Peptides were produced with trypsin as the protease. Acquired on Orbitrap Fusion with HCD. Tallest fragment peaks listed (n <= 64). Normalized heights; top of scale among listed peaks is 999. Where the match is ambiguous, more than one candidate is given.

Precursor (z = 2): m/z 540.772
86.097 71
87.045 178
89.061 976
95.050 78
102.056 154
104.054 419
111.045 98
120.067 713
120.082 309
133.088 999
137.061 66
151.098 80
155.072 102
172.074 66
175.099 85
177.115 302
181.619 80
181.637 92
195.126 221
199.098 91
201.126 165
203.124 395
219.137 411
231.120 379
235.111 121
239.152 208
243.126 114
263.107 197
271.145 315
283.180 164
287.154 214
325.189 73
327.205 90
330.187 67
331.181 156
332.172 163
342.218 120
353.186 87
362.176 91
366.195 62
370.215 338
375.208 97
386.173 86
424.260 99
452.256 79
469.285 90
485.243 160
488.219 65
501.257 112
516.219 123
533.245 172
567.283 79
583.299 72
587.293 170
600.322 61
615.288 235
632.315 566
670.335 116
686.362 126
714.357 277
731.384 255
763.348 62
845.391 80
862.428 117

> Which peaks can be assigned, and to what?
{"120.067": "y(1) +T", "219.137": "y(2) +V", "263.107": "b(2) +FD", "362.176": "b(3) +V", "533.245": "b(5) +GN", "632.315": "b(6) +V", "731.384": "b(7) +V", "862.428": "b(8) +M", "102.056": "y(1)-H2O", "201.126": "y(2)-H2O", "332.172": "y(3)-H2O", "516.219": "b(5)-NH3", "615.288": "b(6)-NH3", "714.357": "b(7)-NH3", "845.391": "b(8)-NH3", "235.111": "a(2)", "271.145": "int(VGN)", "330.187": "int(VVM)", "370.215": "int(VGNV)", "386.173": "int(DVGN)", "104.054": "immonium M", "120.082": "immonium F"}

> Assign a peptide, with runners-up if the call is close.
FDVGNVVMVT
Confidence: confident

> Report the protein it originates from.
Small ribosomal subunit protein eS4z (RPS4A, Q93VH9), residues 175 to 184 (other genes whose proteins hold it: 8).